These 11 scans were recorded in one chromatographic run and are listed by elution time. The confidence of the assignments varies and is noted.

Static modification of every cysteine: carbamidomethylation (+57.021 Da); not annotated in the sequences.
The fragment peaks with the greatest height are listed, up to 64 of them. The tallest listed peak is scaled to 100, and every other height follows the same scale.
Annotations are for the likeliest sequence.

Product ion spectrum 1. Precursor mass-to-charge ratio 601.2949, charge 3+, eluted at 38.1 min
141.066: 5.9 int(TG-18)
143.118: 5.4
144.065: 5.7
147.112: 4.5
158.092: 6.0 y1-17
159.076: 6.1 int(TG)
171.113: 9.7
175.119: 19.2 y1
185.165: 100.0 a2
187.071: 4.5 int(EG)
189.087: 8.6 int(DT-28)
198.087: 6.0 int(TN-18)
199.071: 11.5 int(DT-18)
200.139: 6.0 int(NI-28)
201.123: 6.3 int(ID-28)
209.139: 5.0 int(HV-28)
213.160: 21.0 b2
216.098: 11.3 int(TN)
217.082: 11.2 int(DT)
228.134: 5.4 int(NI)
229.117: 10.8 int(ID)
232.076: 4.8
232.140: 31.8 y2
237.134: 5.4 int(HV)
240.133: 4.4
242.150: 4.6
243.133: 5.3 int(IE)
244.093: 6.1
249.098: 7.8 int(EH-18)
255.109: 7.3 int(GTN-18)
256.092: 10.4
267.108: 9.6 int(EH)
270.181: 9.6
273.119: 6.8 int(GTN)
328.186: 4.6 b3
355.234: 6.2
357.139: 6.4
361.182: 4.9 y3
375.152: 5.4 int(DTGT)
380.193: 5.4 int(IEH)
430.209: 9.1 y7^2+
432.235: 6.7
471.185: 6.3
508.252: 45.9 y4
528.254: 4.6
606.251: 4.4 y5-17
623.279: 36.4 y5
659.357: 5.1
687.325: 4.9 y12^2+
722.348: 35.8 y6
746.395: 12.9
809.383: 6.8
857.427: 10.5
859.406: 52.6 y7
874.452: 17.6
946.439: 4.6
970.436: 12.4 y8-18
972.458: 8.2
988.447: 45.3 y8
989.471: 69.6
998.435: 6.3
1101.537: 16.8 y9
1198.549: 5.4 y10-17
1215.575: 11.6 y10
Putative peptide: VIDTGTNIEHVDFEGR
Probability correct: 0.99
PTMs: none
Protein's organism: Madurella mycetomatis
Observed mass: 1800.863 Da
Termini: one end was not made by the enzyme

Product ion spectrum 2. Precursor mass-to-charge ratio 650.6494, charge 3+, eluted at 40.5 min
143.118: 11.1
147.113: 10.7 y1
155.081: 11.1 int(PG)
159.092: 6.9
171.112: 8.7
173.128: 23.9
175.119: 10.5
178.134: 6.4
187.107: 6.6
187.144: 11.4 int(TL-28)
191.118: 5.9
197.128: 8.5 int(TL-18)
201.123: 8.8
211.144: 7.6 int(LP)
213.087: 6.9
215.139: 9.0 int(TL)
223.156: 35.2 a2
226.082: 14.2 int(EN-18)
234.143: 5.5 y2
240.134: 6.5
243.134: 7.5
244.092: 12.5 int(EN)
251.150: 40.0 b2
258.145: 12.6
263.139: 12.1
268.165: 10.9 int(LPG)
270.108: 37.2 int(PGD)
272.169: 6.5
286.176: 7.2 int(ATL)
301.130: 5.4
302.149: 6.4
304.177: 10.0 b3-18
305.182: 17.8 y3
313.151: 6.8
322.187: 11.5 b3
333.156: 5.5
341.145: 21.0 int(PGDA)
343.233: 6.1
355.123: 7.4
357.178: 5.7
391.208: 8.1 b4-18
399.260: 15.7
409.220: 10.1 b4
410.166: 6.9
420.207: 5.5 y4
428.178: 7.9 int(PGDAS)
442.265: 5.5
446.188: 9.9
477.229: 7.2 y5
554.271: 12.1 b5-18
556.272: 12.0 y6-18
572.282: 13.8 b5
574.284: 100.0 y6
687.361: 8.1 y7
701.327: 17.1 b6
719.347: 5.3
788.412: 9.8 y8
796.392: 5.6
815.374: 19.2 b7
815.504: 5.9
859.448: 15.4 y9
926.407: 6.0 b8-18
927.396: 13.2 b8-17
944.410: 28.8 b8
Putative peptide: HIASYENEFATLPGDASK
Probability correct: 0.90
PTMs: none
Protein's organism: Madurella mycetomatis
Observed mass: 1948.926 Da

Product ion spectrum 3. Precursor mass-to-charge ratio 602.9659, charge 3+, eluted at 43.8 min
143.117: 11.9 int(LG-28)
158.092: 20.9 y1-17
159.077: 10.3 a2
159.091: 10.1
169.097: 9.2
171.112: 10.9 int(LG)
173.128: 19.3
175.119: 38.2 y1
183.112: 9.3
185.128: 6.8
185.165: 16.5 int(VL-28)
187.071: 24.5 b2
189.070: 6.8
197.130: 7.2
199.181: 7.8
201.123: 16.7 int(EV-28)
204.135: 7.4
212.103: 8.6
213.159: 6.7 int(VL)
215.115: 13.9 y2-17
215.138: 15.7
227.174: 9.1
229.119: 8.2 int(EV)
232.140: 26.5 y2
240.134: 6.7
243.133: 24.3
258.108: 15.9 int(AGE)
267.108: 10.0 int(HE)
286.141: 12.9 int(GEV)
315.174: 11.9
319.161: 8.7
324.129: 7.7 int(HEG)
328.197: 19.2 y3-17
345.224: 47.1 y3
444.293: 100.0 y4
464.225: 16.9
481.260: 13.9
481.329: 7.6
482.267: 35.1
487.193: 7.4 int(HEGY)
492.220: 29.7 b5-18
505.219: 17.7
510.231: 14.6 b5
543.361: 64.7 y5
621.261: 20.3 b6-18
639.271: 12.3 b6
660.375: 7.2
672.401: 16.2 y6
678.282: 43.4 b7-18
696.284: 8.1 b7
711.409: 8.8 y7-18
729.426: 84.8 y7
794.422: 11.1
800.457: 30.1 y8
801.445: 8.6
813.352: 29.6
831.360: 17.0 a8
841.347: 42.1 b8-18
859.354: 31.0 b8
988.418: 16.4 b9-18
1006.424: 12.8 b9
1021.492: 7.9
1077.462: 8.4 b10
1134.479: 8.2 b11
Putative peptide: EGSVHEGYFAGEVVLGR with an M+1 precursor
Probability correct: 0.99
PTMs: none
Protein's organism: Madurella mycetomatis
Observed mass: 1805.876 Da (M+1 peak)

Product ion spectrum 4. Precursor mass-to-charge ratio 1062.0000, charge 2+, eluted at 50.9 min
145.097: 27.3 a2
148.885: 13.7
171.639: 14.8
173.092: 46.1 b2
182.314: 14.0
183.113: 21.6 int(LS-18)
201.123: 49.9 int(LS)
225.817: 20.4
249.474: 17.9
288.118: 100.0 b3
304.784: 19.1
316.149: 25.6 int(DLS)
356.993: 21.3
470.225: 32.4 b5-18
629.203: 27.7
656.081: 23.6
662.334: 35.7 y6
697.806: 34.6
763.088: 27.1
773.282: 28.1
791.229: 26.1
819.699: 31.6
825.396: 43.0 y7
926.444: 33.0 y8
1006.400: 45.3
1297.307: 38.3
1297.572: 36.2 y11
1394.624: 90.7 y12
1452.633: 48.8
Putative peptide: TADLSLAGPPCNTYGTDLEK
Probability correct: 0.90
PTMs: only the fixed ones
Protein's organism: Madurella mycetomatis
Observed mass: 2121.985 Da
Termini: one end was not made by the enzyme

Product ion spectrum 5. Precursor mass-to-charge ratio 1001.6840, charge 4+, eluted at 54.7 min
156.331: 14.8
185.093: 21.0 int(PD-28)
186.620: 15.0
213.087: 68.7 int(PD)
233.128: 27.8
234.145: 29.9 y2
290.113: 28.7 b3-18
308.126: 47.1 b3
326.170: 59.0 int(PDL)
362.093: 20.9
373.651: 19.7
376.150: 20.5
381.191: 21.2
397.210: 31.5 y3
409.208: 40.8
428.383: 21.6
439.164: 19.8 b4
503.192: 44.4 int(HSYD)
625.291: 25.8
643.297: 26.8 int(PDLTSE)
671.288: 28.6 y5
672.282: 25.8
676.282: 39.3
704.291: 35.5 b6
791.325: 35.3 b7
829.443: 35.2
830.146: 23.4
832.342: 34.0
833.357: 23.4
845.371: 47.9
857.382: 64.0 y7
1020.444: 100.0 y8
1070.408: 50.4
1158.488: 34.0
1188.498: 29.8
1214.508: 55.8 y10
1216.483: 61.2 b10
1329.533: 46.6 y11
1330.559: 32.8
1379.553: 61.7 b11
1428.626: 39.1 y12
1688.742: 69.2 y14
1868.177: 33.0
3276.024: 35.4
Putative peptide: GSYMQHSYDFYKPDLTSEYPYVDGHYSVNCYSK with an M+3 precursor
Probability correct: 0.90
PTMs: only the fixed ones
Protein's organism: Madurella mycetomatis
Observed mass: 4002.707 Da (M+3 peak)

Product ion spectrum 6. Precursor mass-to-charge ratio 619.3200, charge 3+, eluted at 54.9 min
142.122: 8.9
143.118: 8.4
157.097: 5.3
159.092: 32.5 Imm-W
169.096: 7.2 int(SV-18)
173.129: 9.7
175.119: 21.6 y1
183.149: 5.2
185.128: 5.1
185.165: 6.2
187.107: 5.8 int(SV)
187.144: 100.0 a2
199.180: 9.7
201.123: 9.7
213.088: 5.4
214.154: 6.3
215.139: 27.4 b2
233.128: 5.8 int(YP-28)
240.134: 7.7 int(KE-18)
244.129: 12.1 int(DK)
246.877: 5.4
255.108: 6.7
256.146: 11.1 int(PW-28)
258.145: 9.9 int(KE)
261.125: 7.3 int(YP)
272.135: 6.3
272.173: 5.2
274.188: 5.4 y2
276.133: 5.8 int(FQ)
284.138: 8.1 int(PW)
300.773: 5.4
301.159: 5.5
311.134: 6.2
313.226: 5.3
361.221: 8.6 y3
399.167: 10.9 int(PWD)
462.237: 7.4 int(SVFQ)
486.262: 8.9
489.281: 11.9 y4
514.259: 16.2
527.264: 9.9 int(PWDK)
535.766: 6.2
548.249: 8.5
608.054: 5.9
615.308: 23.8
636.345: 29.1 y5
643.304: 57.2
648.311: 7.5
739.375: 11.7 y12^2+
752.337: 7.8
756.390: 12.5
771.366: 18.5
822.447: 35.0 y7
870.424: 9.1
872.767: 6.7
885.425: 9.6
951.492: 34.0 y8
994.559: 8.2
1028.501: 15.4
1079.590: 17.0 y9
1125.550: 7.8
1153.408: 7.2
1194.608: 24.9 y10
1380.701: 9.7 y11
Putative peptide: TIYPWDKESVFQSVR with an M+1 precursor
Probability correct: 0.99
PTMs: none
Protein's organism: Madurella mycetomatis
Observed mass: 1854.938 Da (M+1 peak)

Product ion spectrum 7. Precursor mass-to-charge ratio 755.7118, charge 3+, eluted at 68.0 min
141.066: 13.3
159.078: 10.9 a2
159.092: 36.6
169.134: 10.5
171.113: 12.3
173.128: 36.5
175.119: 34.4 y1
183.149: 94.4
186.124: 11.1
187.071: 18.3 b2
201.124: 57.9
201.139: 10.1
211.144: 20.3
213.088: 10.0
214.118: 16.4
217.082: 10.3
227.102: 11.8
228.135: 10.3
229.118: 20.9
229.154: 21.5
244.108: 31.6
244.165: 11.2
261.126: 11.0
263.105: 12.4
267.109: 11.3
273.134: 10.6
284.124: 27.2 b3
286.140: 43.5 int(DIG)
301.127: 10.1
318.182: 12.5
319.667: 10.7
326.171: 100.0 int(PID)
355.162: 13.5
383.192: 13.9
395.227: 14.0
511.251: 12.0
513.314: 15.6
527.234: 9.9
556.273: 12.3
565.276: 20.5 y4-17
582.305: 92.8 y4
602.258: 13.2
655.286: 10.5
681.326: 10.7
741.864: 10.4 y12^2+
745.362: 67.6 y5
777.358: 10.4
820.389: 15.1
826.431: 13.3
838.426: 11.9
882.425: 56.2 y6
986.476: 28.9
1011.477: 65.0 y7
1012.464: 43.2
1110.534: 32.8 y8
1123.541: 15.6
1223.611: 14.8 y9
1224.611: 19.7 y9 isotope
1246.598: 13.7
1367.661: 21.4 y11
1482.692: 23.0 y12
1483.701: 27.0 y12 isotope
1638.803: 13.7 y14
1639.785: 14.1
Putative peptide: GEPIDIGVDGSLVEHYPYFR with an M+2 precursor
Probability correct: 0.90
PTMs: none
Protein's organism: Madurella mycetomatis
Observed mass: 2264.114 Da (M+2 peak)

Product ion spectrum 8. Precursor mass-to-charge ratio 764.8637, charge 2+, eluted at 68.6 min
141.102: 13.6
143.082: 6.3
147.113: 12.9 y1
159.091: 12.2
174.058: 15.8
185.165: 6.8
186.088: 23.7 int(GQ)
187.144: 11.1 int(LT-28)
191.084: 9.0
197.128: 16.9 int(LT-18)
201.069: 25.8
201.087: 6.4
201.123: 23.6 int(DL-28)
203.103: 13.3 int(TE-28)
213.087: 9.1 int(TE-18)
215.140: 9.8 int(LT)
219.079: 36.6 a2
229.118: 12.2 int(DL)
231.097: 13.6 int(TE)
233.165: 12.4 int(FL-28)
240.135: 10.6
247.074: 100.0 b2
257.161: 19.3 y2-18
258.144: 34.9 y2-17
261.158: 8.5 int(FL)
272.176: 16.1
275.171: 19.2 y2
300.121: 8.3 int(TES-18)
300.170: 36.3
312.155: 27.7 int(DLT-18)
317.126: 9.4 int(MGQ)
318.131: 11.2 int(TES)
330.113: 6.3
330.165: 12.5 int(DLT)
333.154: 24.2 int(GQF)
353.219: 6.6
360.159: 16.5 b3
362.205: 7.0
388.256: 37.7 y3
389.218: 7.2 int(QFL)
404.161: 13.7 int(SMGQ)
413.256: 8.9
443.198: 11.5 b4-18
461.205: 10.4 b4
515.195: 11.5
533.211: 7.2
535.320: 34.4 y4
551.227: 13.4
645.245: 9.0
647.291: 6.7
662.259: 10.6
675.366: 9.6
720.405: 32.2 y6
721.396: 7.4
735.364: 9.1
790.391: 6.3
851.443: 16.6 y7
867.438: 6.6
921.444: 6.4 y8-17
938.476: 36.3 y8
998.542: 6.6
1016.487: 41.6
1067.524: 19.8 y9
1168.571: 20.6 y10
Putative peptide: MDLTESMGQFLQK with an M+1 precursor
Probability correct: 0.99
PTMs: none
Protein's organism: Madurella mycetomatis
Observed mass: 1527.713 Da (M+1 peak)

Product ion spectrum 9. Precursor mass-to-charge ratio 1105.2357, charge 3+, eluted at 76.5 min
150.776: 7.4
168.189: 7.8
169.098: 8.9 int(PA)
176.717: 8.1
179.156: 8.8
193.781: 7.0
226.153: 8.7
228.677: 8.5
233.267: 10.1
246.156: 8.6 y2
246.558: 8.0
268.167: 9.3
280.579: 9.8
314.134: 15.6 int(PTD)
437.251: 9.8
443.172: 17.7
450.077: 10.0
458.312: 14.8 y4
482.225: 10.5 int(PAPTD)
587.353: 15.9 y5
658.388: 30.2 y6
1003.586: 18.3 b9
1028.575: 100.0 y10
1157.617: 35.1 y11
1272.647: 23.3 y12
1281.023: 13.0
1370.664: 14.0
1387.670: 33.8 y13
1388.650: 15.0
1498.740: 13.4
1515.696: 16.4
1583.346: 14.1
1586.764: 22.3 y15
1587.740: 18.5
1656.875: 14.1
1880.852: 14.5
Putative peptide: LKESFIATLPAPTDELAQDDEPSSVAELVAR with an M+1 precursor
Probability correct: 0.90
PTMs: none
Protein's organism: Madurella mycetomatis
Observed mass: 3312.685 Da (M+1 peak)

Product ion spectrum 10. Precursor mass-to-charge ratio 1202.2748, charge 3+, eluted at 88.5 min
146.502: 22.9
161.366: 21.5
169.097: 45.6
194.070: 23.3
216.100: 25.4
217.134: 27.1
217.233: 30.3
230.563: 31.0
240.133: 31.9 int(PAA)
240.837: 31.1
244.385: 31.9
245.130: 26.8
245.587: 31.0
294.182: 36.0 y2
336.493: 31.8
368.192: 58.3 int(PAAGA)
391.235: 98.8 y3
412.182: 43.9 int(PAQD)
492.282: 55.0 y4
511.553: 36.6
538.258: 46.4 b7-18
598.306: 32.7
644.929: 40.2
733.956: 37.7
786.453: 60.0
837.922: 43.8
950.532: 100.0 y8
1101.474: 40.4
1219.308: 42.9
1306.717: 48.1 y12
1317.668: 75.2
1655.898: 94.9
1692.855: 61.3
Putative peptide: STPAAGAPFYTPAQDPPAGTALNTGAEVPTLFTPFK with an M+1 precursor
Probability correct: 0.60
Observed mass: 3603.803 Da (M+1 peak)

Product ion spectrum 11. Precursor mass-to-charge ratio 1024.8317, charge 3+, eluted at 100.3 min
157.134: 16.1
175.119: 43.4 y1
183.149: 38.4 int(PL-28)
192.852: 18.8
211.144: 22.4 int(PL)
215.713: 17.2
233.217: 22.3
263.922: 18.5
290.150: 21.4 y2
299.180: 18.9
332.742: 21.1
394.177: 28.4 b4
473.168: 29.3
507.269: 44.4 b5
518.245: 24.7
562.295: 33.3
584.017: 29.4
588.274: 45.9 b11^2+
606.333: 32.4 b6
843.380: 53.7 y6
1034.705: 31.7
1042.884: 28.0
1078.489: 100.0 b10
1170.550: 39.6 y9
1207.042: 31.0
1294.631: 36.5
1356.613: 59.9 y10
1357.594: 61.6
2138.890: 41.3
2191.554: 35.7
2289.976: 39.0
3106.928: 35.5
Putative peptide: NAAHLVNQDDPLVVEVWNNVFMQFDR with an M+2 precursor
Probability correct: 0.90
PTMs: none
Protein's organism: Madurella mycetomatis
Observed mass: 3071.473 Da (M+2 peak)

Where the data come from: The sample was taken from Madurella mycetomatis. Mycelia grown 7 days in iron-deplete medium, ground in liquid nitrogen, SDS lysis, FASP tryptic digest; 250 ng peptides on Dionex RSLCnano with Q Exactive, 2 h 13 min gradient, Top15 DDA; Proteome Discoverer search. Sample conditions: strain: MM55; material: mycelia; treatment: iron limitation; time: 7 days; medium: iron-deplete yeast nitrogen base with glucose and glutamine, pH 6.5; extract: SDS lysate, FASP tryptic digest. Proteolysis: trypsin. Spectra were acquired by HCD fragmentation; the instrument was Q Exactive.